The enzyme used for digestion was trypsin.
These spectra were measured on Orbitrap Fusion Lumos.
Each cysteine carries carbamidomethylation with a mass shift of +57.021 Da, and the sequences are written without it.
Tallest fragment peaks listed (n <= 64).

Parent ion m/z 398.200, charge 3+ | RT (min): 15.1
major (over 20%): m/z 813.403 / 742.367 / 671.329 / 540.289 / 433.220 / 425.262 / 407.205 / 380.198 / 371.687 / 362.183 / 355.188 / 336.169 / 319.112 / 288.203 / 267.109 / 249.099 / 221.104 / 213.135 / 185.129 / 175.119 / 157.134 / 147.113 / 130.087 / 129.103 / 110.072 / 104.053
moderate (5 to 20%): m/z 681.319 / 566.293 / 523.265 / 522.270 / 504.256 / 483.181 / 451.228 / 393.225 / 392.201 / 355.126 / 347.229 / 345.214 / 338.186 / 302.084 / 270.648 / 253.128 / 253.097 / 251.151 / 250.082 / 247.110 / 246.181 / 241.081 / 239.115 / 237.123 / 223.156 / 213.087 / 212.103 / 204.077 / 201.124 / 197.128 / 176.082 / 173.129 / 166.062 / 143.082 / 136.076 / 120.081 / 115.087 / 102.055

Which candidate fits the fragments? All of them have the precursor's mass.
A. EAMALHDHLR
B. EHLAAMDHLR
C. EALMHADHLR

Select B (EHLAAMDHLR).

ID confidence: very strong
Identified fragments: 102.055 (a1) | 104.053 (immonium M) | 110.072 (immonium H) | 115.087 (int(AA-CO)) | 143.082 (int(AA)) | 157.134 (int(LA-CO)) | 175.119 (y1) | 185.129 (int(LA)) | 213.135 (y3 2+) | 223.156 (int(HL-CO)) | 239.115 (a2) | 249.099 (b2-H2O) | 251.151 (int(HL)) | 267.109 (b2) | 270.648 (y4 2+) | 288.203 (y2) | 336.169 (y5 2+) | 355.188 (y9 3+) | 362.183 (b3-H2O) | 371.687 (y6 2+) | 392.201 (precursor-H2O 3+) | 393.225 (int(HLAA)) | 407.205 (y7 2+) | 425.262 (y3) | 433.220 (b4-H2O) | 451.228 (b4) | 504.256 (b5-H2O) | 522.270 (b5) | 523.265 (y4-NH3) | 540.289 (y4) | 671.329 (y5) | 742.367 (y6) | 813.403 (y7)